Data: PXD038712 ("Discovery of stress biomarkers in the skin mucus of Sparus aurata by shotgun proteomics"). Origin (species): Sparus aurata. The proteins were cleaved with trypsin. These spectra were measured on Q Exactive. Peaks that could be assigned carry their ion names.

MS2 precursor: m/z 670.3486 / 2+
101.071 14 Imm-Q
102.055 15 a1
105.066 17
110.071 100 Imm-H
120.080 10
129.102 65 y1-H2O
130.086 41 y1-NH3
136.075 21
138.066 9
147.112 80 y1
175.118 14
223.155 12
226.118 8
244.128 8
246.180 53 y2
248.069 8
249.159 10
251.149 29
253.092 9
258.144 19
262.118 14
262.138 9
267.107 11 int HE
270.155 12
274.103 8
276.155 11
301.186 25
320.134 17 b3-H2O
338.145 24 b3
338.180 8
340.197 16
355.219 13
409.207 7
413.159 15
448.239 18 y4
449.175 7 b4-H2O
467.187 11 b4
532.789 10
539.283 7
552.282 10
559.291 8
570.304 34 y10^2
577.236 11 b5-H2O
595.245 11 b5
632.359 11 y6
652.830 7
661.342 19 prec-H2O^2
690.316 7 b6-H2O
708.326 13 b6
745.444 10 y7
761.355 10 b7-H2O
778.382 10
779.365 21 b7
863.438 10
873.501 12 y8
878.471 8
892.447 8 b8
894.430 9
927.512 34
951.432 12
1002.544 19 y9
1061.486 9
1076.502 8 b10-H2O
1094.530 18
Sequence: EAHEQLAISDVK
Reliability: confident
Lower-ranked matches: none
Modifications: none; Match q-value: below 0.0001; Taxon: Sparus aurata; Precursor neutral mass: 1338.683 Da; Order not shown by the fragments: E1-A2, S9-D10